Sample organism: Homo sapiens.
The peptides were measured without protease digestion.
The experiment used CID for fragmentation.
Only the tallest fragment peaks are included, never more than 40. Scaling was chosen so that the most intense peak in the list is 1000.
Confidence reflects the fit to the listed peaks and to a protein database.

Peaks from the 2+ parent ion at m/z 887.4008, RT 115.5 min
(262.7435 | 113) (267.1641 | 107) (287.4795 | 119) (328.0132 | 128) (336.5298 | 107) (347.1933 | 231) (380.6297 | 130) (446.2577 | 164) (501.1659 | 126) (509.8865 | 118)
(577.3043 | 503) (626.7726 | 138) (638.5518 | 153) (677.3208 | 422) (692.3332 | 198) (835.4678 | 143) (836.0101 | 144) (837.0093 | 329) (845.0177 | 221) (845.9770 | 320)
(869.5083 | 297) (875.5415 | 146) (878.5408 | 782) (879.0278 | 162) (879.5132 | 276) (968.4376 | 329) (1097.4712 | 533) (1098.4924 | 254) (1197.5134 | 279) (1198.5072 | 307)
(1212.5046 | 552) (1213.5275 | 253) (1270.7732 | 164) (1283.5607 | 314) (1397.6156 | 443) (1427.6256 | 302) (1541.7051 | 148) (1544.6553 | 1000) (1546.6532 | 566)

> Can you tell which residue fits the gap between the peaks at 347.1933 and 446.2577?
The gap amounts to 99.0644; the matching residue is valine (V) at residue mass 99.0684.

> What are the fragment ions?
347.19 (y3) | 446.26 (y4) | 577.30 (y5) | 677.32 (b6) | 692.33 (y6) | 968.44 (y8) | 1097.47 (y9) | 1197.51 (b10) | 1198.51 (b10 13C) | 1212.50 (y10) | 1283.56 (y11) | 1397.62 (y12) | 1427.63 (b12) | 1544.66 (y13)

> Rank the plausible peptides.
TKFNADEFEDMVAEK, very strong, 99%